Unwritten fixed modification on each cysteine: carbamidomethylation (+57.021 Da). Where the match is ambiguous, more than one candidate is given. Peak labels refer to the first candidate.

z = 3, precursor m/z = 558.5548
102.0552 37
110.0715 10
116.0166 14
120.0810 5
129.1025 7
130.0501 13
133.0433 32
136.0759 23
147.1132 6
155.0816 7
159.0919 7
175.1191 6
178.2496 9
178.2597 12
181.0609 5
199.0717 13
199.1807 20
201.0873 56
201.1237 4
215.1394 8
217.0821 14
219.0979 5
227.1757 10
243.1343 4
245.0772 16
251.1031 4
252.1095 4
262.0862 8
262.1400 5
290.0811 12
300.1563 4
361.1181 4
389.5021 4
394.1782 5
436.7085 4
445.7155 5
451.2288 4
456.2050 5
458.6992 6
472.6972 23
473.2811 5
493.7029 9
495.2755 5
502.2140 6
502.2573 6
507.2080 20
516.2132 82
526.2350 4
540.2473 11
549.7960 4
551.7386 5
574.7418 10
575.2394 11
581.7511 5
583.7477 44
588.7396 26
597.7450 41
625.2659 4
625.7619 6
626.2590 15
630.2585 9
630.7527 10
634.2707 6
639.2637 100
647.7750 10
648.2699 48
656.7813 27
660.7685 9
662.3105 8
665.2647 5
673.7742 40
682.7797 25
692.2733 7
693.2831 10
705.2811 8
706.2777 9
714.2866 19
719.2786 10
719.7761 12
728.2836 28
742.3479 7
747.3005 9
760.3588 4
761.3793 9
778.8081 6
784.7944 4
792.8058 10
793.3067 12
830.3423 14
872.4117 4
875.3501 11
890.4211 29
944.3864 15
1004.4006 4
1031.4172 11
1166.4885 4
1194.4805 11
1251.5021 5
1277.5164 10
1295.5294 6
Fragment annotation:
- 219.0979: y2 +EA
- 245.0772: b2 +DE
- 693.2831: b5 +YER
- 830.3423: b6 +H
- 944.3864: b7 +N
- 472.6972: b7(2+)
- 1031.4172: b8 +S
- 516.2132: b8(2+)
- 1194.4805: b9 +Y
- 597.7450: b9(2+)
- 1295.5294: b10 +T
- 648.2699: b10(2+)
- 728.2836: b11(2+) +C
- 792.8058: b12(2+) +E
- 201.0873: y2-H2O
- 361.1181: y3-H2O
- 507.2080: b8-H2O(2+)
- 588.7396: b9-H2O(2+)
- 1277.5164: b10-H2O
- 639.2637: b10-H2O(2+)
- 719.2786: b11-H2O(2+)
- 719.7761: b11-NH3(2+)
- 217.0821: a2
- 1166.4885: a9
- 251.1031: SY internal
- 252.1095: HN internal
- 262.0862: TC internal
- 290.0811: CE internal
- 102.0552: immonium E
- 110.0715: immonium H
- 133.0433: immonium C(cam)
- 136.0759: immonium Y
- 793.3067: b12(2+) iso1
Plausible peptides:
  DEYERHNSYTCEA (99%)
Monoisotopic mass: 1672.6424 Da
Bonds covered: 9 of 12
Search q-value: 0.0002
Peptide ends: one end was not made by the enzyme

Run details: The sample analysed here came from Homo sapiens. Conditions of this sample: material: cell lysate affinity pull-down; extract: anti-HA pull-down. Protein cleavage by trypsin. Recorded with HCD fragmentation (instrument: Orbitrap Fusion Lumos).